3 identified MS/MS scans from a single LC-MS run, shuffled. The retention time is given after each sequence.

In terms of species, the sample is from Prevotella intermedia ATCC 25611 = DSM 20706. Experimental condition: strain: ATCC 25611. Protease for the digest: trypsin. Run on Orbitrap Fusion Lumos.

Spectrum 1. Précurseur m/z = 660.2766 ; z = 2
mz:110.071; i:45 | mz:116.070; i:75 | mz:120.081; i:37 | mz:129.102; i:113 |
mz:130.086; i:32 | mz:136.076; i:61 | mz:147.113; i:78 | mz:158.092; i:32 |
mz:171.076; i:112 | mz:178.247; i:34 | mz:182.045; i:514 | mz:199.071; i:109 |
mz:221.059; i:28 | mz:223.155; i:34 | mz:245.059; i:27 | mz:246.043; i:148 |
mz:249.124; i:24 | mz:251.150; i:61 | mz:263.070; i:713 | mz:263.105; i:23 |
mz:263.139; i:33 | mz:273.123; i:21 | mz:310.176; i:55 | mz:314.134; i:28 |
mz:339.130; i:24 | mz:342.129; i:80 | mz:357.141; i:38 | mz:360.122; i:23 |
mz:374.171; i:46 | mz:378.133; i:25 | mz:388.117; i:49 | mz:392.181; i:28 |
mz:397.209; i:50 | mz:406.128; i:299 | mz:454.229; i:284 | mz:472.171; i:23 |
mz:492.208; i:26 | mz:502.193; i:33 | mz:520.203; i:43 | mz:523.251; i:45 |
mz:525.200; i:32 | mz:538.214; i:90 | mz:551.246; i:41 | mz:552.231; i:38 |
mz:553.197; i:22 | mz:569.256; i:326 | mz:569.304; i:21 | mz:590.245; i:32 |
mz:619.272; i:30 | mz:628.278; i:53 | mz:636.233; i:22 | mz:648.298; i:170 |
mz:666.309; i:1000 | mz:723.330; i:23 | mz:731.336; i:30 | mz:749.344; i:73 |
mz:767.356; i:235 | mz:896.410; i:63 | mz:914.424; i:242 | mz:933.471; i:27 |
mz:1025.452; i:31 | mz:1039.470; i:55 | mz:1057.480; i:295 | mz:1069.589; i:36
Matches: {"DM[Oxidation]E[Methyl]FTPDGSYK": 0.90}
Annotation: Imm-F at 120.081; y1-H2O at 129.102; y1-NH3 at 130.086; Imm-Y at 136.076; y1 at 147.113; b2-CH4SO at 199.071; b2-H2O at 245.059; internal-FT at 249.124; b2 at 263.070; y2 at 310.176; internal-TPD at 314.134; b3-CH4SO at 342.129; internal-PDGS at 357.141; internal-E[Methyl]FT-H2O at 374.171; a3 at 378.133; b3-H2O at 388.117; internal-E[Methyl]FT at 392.181; y3 at 397.209; b3 at 406.128; y4 at 454.229; internal-PDGSY at 520.203; a4 at 525.200; y5-H2O at 551.246; y5-NH3 at 552.231; b4 at 553.197; y5 at 569.256; b5-CH4SO at 590.245; precursor-CH4SO++ at 628.278; b5-H2O at 636.233; y6-H2O at 648.298; y6 at 666.309; y7-H2O at 749.344; y7 at 767.356; y8-H2O at 896.410; y8 at 914.424; y9-H2O at 1039.470; y9 at 1057.480
Retention time: 31.7 min

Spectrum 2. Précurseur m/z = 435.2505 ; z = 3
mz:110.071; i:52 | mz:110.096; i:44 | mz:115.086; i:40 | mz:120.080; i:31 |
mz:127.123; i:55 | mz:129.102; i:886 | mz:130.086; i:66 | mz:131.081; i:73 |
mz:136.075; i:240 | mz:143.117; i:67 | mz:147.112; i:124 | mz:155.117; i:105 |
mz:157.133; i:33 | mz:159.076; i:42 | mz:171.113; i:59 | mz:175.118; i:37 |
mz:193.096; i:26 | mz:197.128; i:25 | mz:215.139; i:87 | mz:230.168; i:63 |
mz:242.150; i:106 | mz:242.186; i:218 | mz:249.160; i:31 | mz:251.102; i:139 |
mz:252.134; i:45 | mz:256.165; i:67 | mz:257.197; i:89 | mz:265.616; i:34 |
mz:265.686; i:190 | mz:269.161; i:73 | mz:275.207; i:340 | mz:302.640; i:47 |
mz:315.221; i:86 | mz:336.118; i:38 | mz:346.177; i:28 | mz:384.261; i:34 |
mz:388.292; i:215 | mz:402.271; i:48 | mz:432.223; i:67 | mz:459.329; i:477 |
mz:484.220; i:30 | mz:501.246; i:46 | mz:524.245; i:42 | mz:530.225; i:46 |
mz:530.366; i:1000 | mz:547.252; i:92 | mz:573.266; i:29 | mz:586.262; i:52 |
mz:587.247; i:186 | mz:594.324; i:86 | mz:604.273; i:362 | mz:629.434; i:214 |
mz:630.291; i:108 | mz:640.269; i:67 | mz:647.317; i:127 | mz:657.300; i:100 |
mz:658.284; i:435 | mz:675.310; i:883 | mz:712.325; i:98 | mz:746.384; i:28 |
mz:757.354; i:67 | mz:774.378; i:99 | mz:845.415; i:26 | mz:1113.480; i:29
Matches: {"[Delta:H(2)C(2)]-KNYDGAVAALKK": 0.90}
Annotation: a1 at 127.123; y1-H2O at 129.102; y1-NH3 at 130.086; Imm-Y at 136.075; internal-AV-CO at 143.117; y1 at 147.112; b1 at 155.117; internal-AV at 171.113; y4++ at 230.168; internal-AVA at 242.150; internal-LK at 242.186; b2-NH3 at 252.134; internal-AAL at 256.165; y2-H2O at 257.197; b4-NH3++ at 265.616; y5++ at 265.686; b2 at 269.161; y2 at 275.207; b5++ at 302.640; y6++ at 315.221; internal-YDG at 336.118; internal-AALK at 384.261; y3 at 388.292; b3 at 432.223; y4 at 459.329; b4-NH3 at 530.225; y5 at 530.366; b4 at 547.252; b5-H2O at 586.262; b5-NH3 at 587.247; b5 at 604.273; y6 at 629.434; a6 at 647.317; b6-H2O at 657.300; b6-NH3 at 658.284; b6 at 675.310; a7 at 746.384; b7-NH3 at 757.354; b7 at 774.378; b8 at 845.415
Retention time: 25.1 min

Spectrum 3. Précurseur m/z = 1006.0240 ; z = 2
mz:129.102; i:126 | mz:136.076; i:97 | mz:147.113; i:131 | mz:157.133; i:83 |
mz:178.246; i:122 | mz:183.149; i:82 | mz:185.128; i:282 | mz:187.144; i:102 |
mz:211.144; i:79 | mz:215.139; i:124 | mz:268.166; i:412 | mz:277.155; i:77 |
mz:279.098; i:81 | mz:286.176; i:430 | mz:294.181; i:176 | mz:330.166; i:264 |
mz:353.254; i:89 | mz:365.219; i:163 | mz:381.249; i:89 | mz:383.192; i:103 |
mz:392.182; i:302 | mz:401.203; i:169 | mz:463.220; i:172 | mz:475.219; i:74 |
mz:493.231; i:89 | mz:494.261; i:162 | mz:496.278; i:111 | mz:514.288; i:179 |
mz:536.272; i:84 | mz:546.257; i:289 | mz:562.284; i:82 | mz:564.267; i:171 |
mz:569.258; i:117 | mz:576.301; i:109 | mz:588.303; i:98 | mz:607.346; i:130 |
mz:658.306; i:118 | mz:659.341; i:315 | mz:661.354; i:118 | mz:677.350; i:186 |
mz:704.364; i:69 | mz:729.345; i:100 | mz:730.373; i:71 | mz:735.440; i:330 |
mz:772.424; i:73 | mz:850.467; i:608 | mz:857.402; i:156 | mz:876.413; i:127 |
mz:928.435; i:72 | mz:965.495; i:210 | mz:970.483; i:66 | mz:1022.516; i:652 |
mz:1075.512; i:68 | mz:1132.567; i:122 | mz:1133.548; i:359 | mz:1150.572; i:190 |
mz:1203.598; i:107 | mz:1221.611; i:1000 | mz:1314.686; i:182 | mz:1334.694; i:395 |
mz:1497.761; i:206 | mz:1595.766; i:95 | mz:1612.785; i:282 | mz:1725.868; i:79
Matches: {"IATIDYLAQGN[Deamidated]DKLEAFK": 0.99}
Annotation: y1-H2O at 129.102; Imm-Y at 136.076; y1 at 147.113; a2 at 157.133; b2 at 185.128; internal-TI-CO at 187.144; internal-TI at 215.139; b3-H2O at 268.166; y2-NH3 at 277.155; internal-DY at 279.098; b3 at 286.176; y2 at 294.181; internal-TID at 330.166; y3 at 365.219; b4-H2O at 381.249; internal-IDY at 392.182; internal-ATID at 401.203; internal-DYLA at 463.220; internal-TIDY at 493.231; y4 at 494.261; b5-H2O at 496.278; b5 at 514.288; y5 at 607.346; b6-H2O at 659.341; b6 at 677.350; y6 at 735.440; b7-H2O at 772.424; y7 at 850.467; y8 at 965.495; y9 at 1022.516; y10-H2O at 1132.567; y10-NH3 at 1133.548; y10 at 1150.572; y11-H2O at 1203.598; y11 at 1221.611; y12 at 1334.694; y13 at 1497.761; y14-NH3 at 1595.766; y14 at 1612.785; y15 at 1725.868
Retention time: 43.5 min